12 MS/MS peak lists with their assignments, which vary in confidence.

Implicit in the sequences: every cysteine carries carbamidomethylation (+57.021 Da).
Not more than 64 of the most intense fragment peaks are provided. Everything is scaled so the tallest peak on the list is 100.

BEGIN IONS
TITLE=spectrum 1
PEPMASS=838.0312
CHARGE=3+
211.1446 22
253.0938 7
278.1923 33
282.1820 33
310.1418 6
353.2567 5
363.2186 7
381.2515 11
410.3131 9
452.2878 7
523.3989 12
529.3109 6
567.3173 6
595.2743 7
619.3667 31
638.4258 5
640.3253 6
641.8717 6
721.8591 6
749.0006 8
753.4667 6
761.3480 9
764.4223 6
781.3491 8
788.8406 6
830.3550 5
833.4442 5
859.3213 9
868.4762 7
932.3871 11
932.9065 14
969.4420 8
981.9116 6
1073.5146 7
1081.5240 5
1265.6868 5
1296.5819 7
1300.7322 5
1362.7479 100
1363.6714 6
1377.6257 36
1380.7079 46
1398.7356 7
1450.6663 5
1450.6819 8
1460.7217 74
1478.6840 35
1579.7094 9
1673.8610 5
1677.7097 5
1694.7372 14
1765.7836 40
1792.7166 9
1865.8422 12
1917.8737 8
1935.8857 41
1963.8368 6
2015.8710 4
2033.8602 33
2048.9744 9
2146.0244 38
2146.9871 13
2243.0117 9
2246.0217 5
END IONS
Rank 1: AVPIAVADEGES(+79.97)ES(+79.97)EDDDLK(+4.03)PR(+6.02)
Confidence: fairly confident, 90%
Mass error: +0.7 ppm
Protein match: Ubiquitin carboxyl-terminal hydrolase 20 (USP20, Q9Y2K6)
Protein positions: 121-142
Observed mass: 2511.072 Da
What each peak is:
- y2 +PR(+6.02), 278.1923
- y3 +K(+4.03), 410.3131
- y4 +L, 523.3989
- y5 +D, 638.4258
- y7 +DD, 868.4762
- b4, 381.2515
- b5 +A, 452.2878
- y14-98, 1677.7097
- y15-98, 1792.7166
- y16-98^2, 932.3871
- y17-98^2, 981.9116
- y18-98, 2033.8602
- a4, 353.2567

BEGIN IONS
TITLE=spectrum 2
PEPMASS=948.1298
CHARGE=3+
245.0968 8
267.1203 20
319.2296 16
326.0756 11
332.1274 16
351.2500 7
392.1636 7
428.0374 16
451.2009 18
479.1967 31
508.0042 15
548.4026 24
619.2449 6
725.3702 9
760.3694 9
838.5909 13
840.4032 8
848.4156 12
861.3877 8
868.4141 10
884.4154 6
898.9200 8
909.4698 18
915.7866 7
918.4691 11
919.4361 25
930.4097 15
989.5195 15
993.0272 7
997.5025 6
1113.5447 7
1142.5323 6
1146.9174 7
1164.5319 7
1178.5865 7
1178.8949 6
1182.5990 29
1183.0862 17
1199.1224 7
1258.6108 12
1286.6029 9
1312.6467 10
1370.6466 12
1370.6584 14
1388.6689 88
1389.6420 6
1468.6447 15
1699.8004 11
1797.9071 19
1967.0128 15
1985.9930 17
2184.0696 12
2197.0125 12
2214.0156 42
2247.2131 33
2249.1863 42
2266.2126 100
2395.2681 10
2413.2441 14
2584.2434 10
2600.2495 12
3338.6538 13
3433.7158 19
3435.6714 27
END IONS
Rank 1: SPM(+15.99)FPALGEASS(+79.97)DDDLFQSAK(+4.03)PK(+4.03)PAK(+4.03)
Confidence: doubtful, 30%
Other contenders: SPM(+15.99)FPALGEAS(+79.97)SDDDLFQSAK(+4.03)PK(+4.03)PAK(+4.03) [doubtful, 30%]
Observed mass: 2841.368 Da
What each peak is (top candidate):
- y3 +PAK(+4.03), 319.2296
- y5 +PK(+4.03), 548.4026
- y8 +SAK(+4.03), 838.5909
- y22^2, 1182.5990
- b3 +SPM(+15.99), 332.1274
- b4 +F, 479.1967
- b7 +PAL, 760.3694
- y19-98^2, 993.0272
- y22-98, 2266.2126
- b21-98, 2197.0125
- a4, 451.2009
- ASS(+79.97) internal, 326.0756
- PM(+15.99)F internal, 392.1636

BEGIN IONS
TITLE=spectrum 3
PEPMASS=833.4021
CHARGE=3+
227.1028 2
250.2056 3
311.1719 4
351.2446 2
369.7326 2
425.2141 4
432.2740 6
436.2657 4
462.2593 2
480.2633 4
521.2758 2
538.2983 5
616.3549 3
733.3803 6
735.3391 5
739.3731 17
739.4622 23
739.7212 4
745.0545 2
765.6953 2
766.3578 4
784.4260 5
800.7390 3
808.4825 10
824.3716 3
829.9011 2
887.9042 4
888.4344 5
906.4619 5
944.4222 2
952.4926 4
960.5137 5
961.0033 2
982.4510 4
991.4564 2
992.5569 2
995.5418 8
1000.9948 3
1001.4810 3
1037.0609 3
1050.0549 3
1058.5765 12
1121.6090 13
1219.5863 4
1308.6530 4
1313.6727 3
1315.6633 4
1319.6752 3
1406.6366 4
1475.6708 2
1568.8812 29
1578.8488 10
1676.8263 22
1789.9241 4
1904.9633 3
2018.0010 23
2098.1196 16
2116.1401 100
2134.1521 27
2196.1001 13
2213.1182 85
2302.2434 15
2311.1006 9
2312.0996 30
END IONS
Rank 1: SVPVNNLPER(+6.02)S(+79.97)PTDS(+79.97)PR(+6.02)EGLR(+6.02)
Confidence: confident, 98%
Mass error: -0.7 ppm
Protein match: Centromere protein F (CENPF, P49454)
Protein positions: 3069-3089
Observed mass: 2497.184 Da
What each peak is:
- y3 +GLR(+6.02), 351.2446
- y6 +PR(+6.02)E, 739.4622
- y7 +S(+79.97), 906.4619
- y10 +PTD, 1219.5863
- y14^2, 887.9042
- y16^2 +NL, 1001.4810
- y19 +PVN, 2312.0996
- b13^2, 739.3731
- y7-98, 808.4825
- y8-98^2, 462.2593
- y10-98, 1121.6090
- y14-98, 1676.8263
- y15-98, 1789.9241
- y16-98^2, 952.4926
- y17-98, 2018.0010
- parent-98^3, 800.7390
- PVN internal, 311.1719
- PVNN internal, 425.2141
- PVNNL internal, 538.2983

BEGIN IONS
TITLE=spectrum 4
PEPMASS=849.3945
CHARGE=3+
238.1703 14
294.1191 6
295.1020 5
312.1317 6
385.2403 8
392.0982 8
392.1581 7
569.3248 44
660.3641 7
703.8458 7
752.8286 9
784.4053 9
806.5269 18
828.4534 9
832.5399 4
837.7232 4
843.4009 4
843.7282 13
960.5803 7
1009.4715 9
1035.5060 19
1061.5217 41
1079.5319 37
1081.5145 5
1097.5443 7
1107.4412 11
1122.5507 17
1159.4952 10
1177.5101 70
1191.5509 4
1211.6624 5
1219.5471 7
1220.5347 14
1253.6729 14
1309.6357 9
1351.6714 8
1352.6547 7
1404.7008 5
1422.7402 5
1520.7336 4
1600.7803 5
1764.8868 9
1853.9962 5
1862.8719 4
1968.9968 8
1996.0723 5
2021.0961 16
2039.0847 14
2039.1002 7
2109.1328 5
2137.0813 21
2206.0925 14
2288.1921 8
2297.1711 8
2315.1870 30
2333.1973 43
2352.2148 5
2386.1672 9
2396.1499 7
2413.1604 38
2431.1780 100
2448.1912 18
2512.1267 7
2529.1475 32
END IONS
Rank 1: QNS(+79.97)PAGNK(+4.03)ENIK(+4.03)PNETS(+79.97)PSFSK(+4.03)
Confidence: leaning, 70%
Other contenders: QNS(+79.97)PAGNK(+4.03)ENIK(+4.03)PNET(+79.97)SPSFSK(+4.03) [doubtful, 20%]
Protein match: Ataxin-2 (ATXN2, Q99700)
Protein positions: 756-777
Observed mass: 2545.162 Da
What each peak is (top candidate):
- y2 +SK(+4.03), 238.1703
- y3 +F, 385.2403
- y5 +PS, 569.3248
- y10, 1177.5101
- y11 +K(+4.03), 1309.6357
- y17, 1968.9968
- y19 +PA, 2137.0813
- y10-98, 1079.5319
- y10-18, 1159.4952
- y11-98, 1211.6624
- y12-18, 1404.7008
- y19-98, 2039.1002
- y20-98, 2206.0925
- b3-98, 312.1317
- b3-18, 392.0982
- b10-17, 1107.4412
- b11-18, 1219.5471
- b11-17, 1220.5347
- b12-18, 1351.6714
- b12-17, 1352.6547
- parent-18^3, 843.4009
- parent-17^3, 843.7282

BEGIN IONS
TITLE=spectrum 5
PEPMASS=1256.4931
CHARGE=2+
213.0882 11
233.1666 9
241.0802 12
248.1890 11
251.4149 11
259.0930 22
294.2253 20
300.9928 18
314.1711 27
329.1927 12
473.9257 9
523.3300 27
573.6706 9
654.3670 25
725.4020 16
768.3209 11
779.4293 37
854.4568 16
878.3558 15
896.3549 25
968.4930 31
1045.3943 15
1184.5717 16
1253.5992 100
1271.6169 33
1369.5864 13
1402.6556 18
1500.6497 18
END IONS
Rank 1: EEEELS(+79.97)SQMSS(+79.97)FNEAMTQIR(+6.02)
Confidence: tentative, 55%
Other contenders: EEEELSS(+79.97)QMSS(+79.97)FNEAMTQIR(+6.02) [doubtful, 20%]; EEEELS(+79.97)SQMS(+79.97)SFNEAMTQIR(+6.02) [doubtful, 15%]; EEEELSS(+79.97)QMS(+79.97)SFNEAMTQIR(+6.02) [doubtful, 5%]
Protein match: Kinesin-like protein KIF2C (KIF2C, Q99661)
Protein positions: 623-642
Observed mass: 2510.972 Da
What each peak is (top candidate):
- y2 +IR(+6.02), 294.2253
- y4 +TQ, 523.3300
- y5 +M, 654.3670
- y6 +A, 725.4020
- y7 +E, 854.4568
- y8 +N, 968.4930
- y11 +SS(+79.97)F, 1369.5864
- y12 +M, 1500.6497
- b2 +EE, 259.0930
- y10-98, 1184.5717
- y11-98, 1271.6169
- y12-98, 1402.6556
- b2-18, 241.0802
- b9-98, 1045.3943

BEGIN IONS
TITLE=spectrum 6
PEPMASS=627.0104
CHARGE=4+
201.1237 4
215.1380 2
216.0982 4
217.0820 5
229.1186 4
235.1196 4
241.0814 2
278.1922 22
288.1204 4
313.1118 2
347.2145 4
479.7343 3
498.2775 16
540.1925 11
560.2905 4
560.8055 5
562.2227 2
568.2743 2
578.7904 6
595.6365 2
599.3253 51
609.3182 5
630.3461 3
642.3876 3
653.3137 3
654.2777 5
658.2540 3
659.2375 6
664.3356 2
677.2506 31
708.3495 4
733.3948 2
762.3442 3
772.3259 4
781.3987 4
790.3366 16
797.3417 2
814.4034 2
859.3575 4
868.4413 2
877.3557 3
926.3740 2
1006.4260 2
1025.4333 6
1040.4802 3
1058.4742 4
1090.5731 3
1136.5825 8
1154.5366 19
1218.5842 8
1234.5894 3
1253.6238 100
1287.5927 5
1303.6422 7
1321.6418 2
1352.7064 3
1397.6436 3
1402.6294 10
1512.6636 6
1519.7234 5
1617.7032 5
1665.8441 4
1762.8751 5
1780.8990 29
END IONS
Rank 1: HPPDDDLSQDS(+79.97)PEQEASK(+4.03)S(+79.97)PR(+6.02)
Confidence: fairly confident, 85%
Other contenders: HPPDDDLSQDSPEQEAS(+79.97)K(+4.03)S(+79.97)PR(+6.02) [doubtful, 5%]
Mass error: -0.6 ppm
Protein match: Forkhead box protein J2 (FOXJ2, Q9P0K8)
Protein positions: 154-174
Observed mass: 2504.012 Da
What each peak is (top candidate):
- y2 +PR(+6.02), 278.1922
- y5 +SK(+4.03)S(+79.97), 664.3356
- y10, 1218.5842
- b2 +HP, 235.1196
- b5 +PDD, 562.2227
- b6 +D, 677.2506
- b7 +L, 790.3366
- b8 +S, 877.3557
- y3-98, 347.2145
- y4-17, 560.2905
- y10-98^2, 560.8055
- y11-98, 1287.5927
- y12-98, 1402.6294
- y14-98, 1617.7032
- b6-18, 659.2375
- b7-18, 772.3259
- b8-18, 859.3575
- a7, 762.3442
- EAS internal, 288.1204
- PPDDD internal, 540.1925

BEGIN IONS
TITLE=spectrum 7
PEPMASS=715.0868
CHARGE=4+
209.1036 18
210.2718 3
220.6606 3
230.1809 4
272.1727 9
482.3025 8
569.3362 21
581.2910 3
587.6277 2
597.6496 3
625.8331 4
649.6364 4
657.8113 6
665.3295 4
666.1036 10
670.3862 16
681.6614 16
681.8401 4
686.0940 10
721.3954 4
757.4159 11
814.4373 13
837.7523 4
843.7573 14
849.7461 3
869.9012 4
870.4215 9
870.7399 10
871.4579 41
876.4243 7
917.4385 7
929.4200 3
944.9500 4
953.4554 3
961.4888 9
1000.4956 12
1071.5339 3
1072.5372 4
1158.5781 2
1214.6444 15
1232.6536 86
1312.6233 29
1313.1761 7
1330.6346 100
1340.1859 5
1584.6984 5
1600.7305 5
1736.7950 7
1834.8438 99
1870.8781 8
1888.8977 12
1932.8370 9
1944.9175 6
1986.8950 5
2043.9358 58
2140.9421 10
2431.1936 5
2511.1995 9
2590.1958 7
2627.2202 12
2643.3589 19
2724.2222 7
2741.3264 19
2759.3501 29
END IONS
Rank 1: K(+4.03)PS(+79.97)GGSSR(+6.02)GNSR(+6.02)PGT(+79.97)PSAEGGSTSSTLR(+6.02)
Confidence: doubtful, 20%
Other contenders: K(+4.03)PSGGSS(+79.97)R(+6.02)GNSR(+6.02)PGT(+79.97)PSAEGGSTSSTLR(+6.02) [doubtful, 10%]; K(+4.03)PSGGS(+79.97)SR(+6.02)GNSR(+6.02)PGT(+79.97)PSAEGGSTSSTLR(+6.02) [doubtful, 10%]; K(+4.03)PSGGSSR(+6.02)GNS(+79.97)R(+6.02)PGT(+79.97)PSAEGGSTSSTLR(+6.02) [doubtful, 10%]
Observed mass: 2856.318 Da
What each peak is (top candidate):
- y4, 482.3025
- y5 +S, 569.3362
- y6 +T, 670.3862
- y7 +S, 757.4159
- y8 +G, 814.4373
- y9 +G, 871.4579
- y10 +E, 1000.4956
- y11 +A, 1071.5339
- y12 +S, 1158.5781
- b2 +K(+4.03)P, 230.1809
- b18^2, 929.4200
- b19 +E, 1986.8950
- b20 +G, 2043.9358
- y27-98, 2627.2202
- b15-18, 1584.6984
- b19-98, 1888.8977
- b19-98^2, 944.9500

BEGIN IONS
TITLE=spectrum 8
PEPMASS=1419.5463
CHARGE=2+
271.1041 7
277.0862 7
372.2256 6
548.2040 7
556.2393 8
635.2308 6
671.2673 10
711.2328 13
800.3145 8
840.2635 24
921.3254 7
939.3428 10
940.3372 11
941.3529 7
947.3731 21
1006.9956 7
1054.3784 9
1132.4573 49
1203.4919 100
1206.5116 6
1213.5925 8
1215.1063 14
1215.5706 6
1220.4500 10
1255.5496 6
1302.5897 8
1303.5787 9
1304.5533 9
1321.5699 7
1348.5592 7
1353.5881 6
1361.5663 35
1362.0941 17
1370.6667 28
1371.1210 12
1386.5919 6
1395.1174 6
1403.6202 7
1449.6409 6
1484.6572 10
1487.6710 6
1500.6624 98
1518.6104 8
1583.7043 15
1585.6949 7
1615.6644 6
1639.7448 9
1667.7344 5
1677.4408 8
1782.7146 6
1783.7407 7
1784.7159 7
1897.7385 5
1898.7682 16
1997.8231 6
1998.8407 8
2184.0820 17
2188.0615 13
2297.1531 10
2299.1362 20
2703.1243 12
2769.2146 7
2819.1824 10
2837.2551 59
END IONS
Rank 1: DYEDGMEVDTT(+79.97)PTVAGQFEDADVDH via the M+2 peak
Confidence: fairly confident, 90%
Other contenders: DYEDGMEVDT(+79.97)TPTVAGQFEDADVDH via the M+2 peak [doubtful, 10%]
Protein match: Methylosome subunit pICln (CLNS1A, P54105)
Protein positions: 213-237
Observed mass: 2837.078 Da (M+2 peak)
What each peak is (top candidate):
- y2 +DH, 271.1041
- y5 +ADV, 556.2393
- y6 +D, 671.2673
- y7 +E, 800.3145
- y8 +F, 947.3731
- y10 +GQ, 1132.4573
- y11 +A, 1203.4919
- y13 +TV, 1403.6202
- y14 +P, 1500.6624
- y16 +TT(+79.97), 1782.7146
- y17 +D, 1897.7385
- b6, 711.2328
- b7 +E, 840.2635
- b8 +V, 939.3428
- b9 +D, 1054.3784
- y13-17, 1386.5919
- y15-98, 1583.7043
- b8-18, 921.3254

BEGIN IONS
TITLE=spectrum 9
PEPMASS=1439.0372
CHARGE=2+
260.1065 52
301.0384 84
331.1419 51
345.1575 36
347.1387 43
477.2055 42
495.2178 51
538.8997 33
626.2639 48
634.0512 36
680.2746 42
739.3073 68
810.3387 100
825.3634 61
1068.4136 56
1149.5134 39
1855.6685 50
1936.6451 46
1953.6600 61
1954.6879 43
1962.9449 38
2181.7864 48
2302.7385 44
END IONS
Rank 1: no confident match
Observed mass: 2876.060 Da

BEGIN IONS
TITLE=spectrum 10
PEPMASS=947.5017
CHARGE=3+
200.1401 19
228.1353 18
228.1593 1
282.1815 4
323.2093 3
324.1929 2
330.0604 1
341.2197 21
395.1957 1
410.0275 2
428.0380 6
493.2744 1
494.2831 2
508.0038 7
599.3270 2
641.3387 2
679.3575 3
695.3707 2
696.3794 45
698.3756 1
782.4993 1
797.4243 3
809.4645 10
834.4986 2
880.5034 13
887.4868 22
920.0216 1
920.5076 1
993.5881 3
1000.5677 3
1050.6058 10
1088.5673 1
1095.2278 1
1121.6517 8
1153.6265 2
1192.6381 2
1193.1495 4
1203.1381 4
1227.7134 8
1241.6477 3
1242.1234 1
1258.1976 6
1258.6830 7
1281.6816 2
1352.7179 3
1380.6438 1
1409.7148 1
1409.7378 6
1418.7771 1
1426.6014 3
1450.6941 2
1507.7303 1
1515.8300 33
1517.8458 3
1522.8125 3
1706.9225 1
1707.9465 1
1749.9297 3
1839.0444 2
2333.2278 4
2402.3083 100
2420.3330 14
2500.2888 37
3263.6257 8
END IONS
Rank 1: NLLPAYR(+6.02)PNLS(+79.97)PPAEAGLALPPTGYR(+6.02)
Confidence: confident, 99%
Mass error: +0.3 ppm
Protein match: Zinc finger protein 687 (ZNF687, Q8N1G0)
Protein positions: 509-534
Observed mass: 2839.483 Da
What each peak is:
- y5, 599.3270
- y6 +P, 696.3794
- y7 +L, 809.4645
- y8 +A, 880.5034
- y9 +L, 993.5881
- y10 +G, 1050.6058
- y11 +A, 1121.6517
- y14 +PAE, 1418.7771
- y15 +P, 1515.8300
- y23, 2500.2888
- b2 +NL, 228.1353
- b3 +L, 341.2197
- b7, 834.4986
- y6-17, 679.3575
- y23-98, 2402.3083
- y23-18^2, 1241.6477
- y23-17^2, 1242.1234
- y24-98^2, 1258.1976
- b3-18, 323.2093
- b3-17, 324.1929
- b17-98, 1749.9297
- a2, 200.1401
- LPA internal, 282.1815
- PPAE internal, 395.1957
- PAYR(+6.02) internal, 494.2831

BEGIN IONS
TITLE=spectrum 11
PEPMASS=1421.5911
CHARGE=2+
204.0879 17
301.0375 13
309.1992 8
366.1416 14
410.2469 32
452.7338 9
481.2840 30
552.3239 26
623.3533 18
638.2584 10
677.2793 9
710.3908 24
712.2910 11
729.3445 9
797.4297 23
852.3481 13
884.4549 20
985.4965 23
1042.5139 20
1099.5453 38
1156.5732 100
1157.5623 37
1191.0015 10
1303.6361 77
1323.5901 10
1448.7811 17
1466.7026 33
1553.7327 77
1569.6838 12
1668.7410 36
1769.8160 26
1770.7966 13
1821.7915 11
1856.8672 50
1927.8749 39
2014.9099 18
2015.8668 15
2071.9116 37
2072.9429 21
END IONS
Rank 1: NDSSS(+79.97)SLGSASTDSYFGGGTSSSAAATQR(+6.02)
Confidence: doubtful, 30%
Other contenders: NDSS(+79.97)SSLGSASTDSYFGGGTSSSAAATQR(+6.02) [doubtful, 25%]; NDS(+79.97)SSSLGSASTDSYFGGGTSSSAAATQR(+6.02) [doubtful, 20%]; NDSSSS(+79.97)LGSASTDSYFGGGTSSSAAATQR(+6.02) [doubtful, 20%]
Protein match: RNA-binding protein MEX3B (MEX3B, Q6ZN04)
Protein positions: 286-314
Observed mass: 2841.168 Da
What each peak is (top candidate):
- y2 +QR(+6.02), 309.1992
- y3 +T, 410.2469
- y4 +A, 481.2840
- y5 +A, 552.3239
- y6 +A, 623.3533
- y7 +S, 710.3908
- y8 +S, 797.4297
- y9 +S, 884.4549
- y10 +T, 985.4965
- y11 +G, 1042.5139
- y12 +G, 1099.5453
- y13 +G, 1156.5732
- y14 +F, 1303.6361
- y15 +Y, 1466.7026
- y16 +S, 1553.7327
- y17 +D, 1668.7410
- y18 +T, 1769.8160
- y19 +S, 1856.8672
- y20 +A, 1927.8749
- y21 +S, 2014.9099
- y22 +G, 2071.9116

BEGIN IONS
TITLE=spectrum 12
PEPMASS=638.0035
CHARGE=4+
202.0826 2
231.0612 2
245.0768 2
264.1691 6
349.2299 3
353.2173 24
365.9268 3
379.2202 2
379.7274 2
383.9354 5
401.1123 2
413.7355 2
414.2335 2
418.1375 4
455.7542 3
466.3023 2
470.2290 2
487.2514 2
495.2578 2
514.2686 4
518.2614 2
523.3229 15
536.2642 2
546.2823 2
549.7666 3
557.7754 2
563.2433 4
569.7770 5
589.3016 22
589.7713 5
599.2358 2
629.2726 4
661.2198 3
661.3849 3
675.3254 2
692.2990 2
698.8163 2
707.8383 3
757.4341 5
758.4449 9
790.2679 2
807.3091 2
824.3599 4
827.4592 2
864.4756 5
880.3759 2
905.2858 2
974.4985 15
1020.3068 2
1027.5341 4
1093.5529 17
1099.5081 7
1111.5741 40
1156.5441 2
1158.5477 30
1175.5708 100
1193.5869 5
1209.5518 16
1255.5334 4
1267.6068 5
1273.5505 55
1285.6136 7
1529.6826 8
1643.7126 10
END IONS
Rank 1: K(+4.03)MS(+79.97)DDEDDDEEEYGK(+4.03)EEHEK(+4.03)
Confidence: fairly confident, 90%
Mass error: -0.5 ppm
Protein match: Transcription elongation factor SPT6 (SUPT6H, Q7KZ85)
Protein positions: 123-142
Observed mass: 2547.985 Da
What each peak is:
- y4, 546.2823
- y5 +E, 675.3254
- y7 +GK(+4.03), 864.4756
- y8 +Y, 1027.5341
- y8^2, 514.2686
- y10 +EE, 1285.6136
- y11^2 +E, 707.8383
- y12 +D, 1529.6826
- y14^2 +DD, 880.3759
- b2 +K(+4.03)M, 264.1691
- b5 +S(+79.97)DD, 661.2198
- b6 +E, 790.2679
- b7 +D, 905.2858
- b8 +D, 1020.3068
- y9-18^2, 569.7770
- y10-18, 1267.6068
- y11-18^2, 698.8163
- b5-98, 563.2433
- b6-98, 692.2990
- b7-98, 807.3091

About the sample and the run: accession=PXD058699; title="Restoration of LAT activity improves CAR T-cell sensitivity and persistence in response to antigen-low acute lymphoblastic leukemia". Biological source: Homo sapiens. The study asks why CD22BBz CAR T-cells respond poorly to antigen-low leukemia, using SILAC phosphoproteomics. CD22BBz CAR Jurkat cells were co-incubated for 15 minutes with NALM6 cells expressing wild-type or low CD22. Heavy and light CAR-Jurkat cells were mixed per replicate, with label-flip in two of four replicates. Cleavage enzyme: trypsin. Instrument used: Q Exactive HF-X. These are deconvoluted peaks, so an ion of higher charge, the precursor included, can appear at its 1+ m/z.